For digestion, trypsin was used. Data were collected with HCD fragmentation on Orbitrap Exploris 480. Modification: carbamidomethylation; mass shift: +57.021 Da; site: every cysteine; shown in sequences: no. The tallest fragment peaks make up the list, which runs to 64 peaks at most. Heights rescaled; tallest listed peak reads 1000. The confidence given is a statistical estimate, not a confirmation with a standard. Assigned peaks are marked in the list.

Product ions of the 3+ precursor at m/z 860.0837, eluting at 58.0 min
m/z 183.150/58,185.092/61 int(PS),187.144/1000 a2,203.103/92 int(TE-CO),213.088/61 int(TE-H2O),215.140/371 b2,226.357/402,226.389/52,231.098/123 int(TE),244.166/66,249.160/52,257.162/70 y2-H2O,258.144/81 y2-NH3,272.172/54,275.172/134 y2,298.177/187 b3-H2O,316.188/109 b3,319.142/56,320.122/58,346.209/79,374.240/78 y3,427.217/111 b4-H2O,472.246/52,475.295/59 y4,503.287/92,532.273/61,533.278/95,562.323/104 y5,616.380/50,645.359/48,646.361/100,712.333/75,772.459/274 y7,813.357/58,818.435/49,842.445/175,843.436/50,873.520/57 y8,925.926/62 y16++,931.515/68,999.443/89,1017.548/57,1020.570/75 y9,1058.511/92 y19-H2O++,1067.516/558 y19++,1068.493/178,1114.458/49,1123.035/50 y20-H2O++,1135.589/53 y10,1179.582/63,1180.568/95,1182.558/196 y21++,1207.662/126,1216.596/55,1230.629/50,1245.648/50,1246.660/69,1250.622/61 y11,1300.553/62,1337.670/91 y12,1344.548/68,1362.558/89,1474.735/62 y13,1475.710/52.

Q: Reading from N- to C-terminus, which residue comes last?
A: That is lysine (K).

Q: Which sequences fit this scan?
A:
1. TLTEPSVDFNHSDDFTPISTVQK (confidence 0.99)

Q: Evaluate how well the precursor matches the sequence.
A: The computed m/z is 860.0818; the error is therefore +2.2 ppm.